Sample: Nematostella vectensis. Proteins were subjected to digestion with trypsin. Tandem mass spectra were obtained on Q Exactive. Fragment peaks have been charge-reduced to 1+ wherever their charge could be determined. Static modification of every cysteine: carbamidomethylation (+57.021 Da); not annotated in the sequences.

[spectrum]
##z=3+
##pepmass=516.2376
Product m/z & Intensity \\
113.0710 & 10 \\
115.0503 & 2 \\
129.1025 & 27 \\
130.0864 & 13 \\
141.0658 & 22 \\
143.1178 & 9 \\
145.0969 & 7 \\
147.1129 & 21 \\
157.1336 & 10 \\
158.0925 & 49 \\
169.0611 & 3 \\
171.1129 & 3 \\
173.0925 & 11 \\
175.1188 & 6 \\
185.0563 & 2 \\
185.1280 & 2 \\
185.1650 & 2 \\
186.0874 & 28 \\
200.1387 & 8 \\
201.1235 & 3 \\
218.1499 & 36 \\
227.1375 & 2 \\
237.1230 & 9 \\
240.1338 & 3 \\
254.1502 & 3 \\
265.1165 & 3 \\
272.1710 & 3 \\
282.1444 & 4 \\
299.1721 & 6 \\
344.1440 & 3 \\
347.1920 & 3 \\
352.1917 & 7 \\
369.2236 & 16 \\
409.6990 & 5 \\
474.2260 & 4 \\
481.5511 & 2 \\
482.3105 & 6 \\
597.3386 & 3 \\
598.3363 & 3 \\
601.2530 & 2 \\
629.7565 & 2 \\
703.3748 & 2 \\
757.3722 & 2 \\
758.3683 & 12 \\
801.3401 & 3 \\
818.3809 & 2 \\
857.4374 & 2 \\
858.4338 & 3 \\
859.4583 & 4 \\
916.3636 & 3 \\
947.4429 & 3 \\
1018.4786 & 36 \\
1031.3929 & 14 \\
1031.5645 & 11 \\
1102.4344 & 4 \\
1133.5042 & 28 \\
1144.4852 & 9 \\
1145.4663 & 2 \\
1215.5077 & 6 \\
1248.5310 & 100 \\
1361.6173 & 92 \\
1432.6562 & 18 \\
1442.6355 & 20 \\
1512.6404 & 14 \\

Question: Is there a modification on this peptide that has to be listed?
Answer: No modifications to list.

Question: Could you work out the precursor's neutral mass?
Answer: The neutral mass is 1545.691 Da, from (m/z − 1.00728) × 3.

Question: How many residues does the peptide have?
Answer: Number of residues: 14.

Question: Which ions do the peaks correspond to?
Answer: 1248.5310 -> y(11), 1361.6173 -> y(12), 158.0925 -> a(2), 218.1499 -> y(2), 1018.4786 -> y(9), 186.0874 -> b(2), 1133.5042 -> y(10), 129.1025 -> y(1)-H2O, 147.1129 -> y(1), 1432.6562 -> y(13), 130.0864 -> y(1)-NH3, 157.1336 -> internal AI-CO, 200.1387 -> y(2)-H2O, 352.1917 -> y(6)++, 299.1721 -> b(3), 409.6990 -> y(7)++, 282.1444 -> b(3)-NH3, 474.2260 -> y(8)++, 201.1235 -> y(2)-NH3, 169.0611 -> b(2)-NH3, 347.1920 -> y(3), 947.4429 -> y(8), 344.1440 -> internal IDD, 185.1280 -> internal AI, 703.3748 -> y(6)

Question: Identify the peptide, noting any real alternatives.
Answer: {"NAIDDAEDREAEAK": "almost certain"}

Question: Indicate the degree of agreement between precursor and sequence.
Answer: From the calculated m/z, 516.2375, an error of +0.2 ppm follows.

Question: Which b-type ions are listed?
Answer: b2 and b3.

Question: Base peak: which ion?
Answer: The annotation at m/z 1248.5310 is y(11), which stands for the last 11 residues (DDAEDREAEAK), charge 1+.

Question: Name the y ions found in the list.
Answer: y1, y2, y3, y6, y7, y8, y9, y10, y11, y12 and y13.